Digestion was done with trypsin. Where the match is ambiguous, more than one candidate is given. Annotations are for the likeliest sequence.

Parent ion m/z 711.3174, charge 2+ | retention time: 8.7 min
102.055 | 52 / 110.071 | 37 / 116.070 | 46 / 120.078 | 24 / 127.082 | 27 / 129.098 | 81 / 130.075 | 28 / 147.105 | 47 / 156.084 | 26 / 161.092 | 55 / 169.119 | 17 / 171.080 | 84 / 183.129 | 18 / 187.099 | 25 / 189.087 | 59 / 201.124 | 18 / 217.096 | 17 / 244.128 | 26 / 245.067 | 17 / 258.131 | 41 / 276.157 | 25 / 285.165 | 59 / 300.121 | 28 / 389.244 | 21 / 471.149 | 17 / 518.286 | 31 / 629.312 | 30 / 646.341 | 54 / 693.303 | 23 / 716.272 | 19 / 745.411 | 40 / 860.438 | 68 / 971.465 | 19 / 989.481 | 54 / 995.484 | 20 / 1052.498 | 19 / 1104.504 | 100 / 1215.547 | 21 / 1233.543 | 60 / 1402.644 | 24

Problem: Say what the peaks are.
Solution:
- y2, 276.16
- y3, 389.24
- y4, 518.29
- y5, 646.34
- y6, 745.41
- y7, 860.44
- y8, 989.48
- y9, 1104.50
- y10, 1233.54
- b2, 189.09
- y5-NH3, 629.31
- y8-H2O, 971.47
- y10-H2O, 1215.55
- b3-H2O, 300.12
- a2, 161.09
- imm. E, 102.06

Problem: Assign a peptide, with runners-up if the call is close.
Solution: STEDEDVQEIEK (99%)

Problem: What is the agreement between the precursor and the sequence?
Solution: Theoretical m/z 711.3176; mass error -0.2 ppm.

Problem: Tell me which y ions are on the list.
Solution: y2, y3, y4, y5, y6, y7, y8, y9 and y10.